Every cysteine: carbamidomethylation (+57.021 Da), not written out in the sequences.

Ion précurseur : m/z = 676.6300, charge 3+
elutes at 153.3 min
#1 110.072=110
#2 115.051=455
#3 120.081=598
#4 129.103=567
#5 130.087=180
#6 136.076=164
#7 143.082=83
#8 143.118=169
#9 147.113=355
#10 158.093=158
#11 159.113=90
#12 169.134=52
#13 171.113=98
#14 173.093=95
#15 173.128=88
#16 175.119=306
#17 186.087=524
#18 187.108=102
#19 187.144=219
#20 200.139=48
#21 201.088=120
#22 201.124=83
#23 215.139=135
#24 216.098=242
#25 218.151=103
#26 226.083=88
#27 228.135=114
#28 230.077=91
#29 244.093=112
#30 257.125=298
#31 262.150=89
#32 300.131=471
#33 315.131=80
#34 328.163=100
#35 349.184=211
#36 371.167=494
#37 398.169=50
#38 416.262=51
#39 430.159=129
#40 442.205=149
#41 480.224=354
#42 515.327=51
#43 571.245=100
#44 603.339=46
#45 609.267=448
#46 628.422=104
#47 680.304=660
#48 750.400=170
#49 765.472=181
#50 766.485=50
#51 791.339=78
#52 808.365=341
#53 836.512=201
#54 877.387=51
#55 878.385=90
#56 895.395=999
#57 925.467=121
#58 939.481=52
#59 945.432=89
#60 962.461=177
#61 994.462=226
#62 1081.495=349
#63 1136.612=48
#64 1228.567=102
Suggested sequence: (carb)-AANAAENDFSVSQAEMSSR [high]
Molecular formula: C80H126N26O34S
Theoretical neutral mass: 2026.8650 Da
Mass error: +1.5 ppm
Intensity explained: 69%
Bond coverage: 17 of 18
Residues the ladder does not order: N7-D8
Peak annotations: {"y1": 175.119, "y2": 262.150, "y3": 349.184, "y4": 480.224, "y5": 609.267, "y6": 680.304, "y7": 808.365, "y8": 895.395, "y9": 994.462, "y10": 1081.495, "y11": 1228.567, "b1": 115.051, "b2": 186.087, "b3": 300.131, "b4": 371.167, "b5": 442.205, "b6": 571.245, "y7-17": 791.339, "y8-18": 877.387, "a2": 158.093, "internal-AA": 143.082, "internal-SV-28": 159.113, "internal-AE-28": 173.093, "internal-SV": 187.108, "internal-AE": 201.088, "internal-SQ": 216.098, "internal-EN-18": 226.083, "internal-ND": 230.077, "internal-EN": 244.093, "internal-ANA": 257.125, "internal-AEN": 315.131, "internal-ANAA": 328.163, "internal-AEND": 430.159, "imm F": 120.081}

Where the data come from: The sample under study is from Homo sapiens. Experimental condition: strain: HEK293T; material: cells; method: Q Exactive, data-dependent MS/MS. Peptides were produced with trypsin as the protease. The fragmentation method was HCD.